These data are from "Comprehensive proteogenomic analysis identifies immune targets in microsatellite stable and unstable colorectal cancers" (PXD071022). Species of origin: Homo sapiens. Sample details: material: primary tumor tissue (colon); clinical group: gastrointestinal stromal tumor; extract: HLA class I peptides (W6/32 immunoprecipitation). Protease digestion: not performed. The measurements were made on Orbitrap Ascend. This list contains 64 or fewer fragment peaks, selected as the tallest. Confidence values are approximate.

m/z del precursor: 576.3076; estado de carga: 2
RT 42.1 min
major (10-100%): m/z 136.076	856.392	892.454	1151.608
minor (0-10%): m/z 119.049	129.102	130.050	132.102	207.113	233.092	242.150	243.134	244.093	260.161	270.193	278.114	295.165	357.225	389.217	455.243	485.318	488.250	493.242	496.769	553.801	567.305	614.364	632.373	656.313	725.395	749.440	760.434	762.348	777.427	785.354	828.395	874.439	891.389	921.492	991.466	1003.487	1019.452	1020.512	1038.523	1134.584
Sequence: RLSKEYDQL
Match probability: 0.99
Competing matches: nothing close
Chemical formula: C50H82N14O17
Calculated monoisotopic mass: 1150.5982 Da
Mass error: +2.1 ppm
Backbone bonds with an ion: 7 of 8
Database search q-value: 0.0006
Organism: Homo sapiens
Interpreted peaks: y1 at 132.10, Y immonium at 136.08, y2-H2O at 242.15, y2-NH3 at 243.13, y2 at 260.16, b2 at 270.19, b3 at 357.23, b6++ at 389.22, b4 at 485.32, precursor-H2O++ at 567.31, b5 at 614.36, b6 at 777.43, b7-H2O at 874.44, b7 at 892.45, b8-NH3 at 1003.49, b8 at 1020.51, precursor at 1151.61